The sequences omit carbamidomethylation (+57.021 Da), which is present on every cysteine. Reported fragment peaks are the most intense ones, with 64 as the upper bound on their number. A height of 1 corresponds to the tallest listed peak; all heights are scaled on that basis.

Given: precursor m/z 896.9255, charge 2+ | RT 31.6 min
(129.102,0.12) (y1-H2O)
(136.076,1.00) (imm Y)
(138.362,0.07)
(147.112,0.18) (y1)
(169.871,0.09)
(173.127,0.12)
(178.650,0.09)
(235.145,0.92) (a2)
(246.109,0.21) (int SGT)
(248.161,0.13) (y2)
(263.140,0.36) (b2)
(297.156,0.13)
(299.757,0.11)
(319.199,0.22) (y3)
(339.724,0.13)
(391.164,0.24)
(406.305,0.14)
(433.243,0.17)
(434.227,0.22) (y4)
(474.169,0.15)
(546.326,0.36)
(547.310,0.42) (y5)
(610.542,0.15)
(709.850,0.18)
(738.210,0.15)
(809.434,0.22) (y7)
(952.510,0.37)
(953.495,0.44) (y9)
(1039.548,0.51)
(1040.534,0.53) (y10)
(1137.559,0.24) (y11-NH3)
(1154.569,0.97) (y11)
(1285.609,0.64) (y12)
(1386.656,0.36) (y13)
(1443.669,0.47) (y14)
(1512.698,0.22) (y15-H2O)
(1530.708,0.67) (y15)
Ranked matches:
- VYSGTMNSGSYVLN[Deamidated]ATK, 90%
Elemental formula: C77H121N19O28S; Calculated mass: 1791.8349 Da; Share of listed intensity explained: 73%; Backbone bonds with an ion: 13 of 16; From protein: Elongation factor G (fusA, B0MHE9); Organism: Anaerostipes caccae; Neutral mass: 1791.836 Da

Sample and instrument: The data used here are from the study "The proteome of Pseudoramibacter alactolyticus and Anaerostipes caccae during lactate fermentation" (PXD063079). The study covers Anaerostipes caccae and Pseudoramibacter alactolyticus. Digestion was done with trypsin. These are HCD spectra acquired on Q Exactive.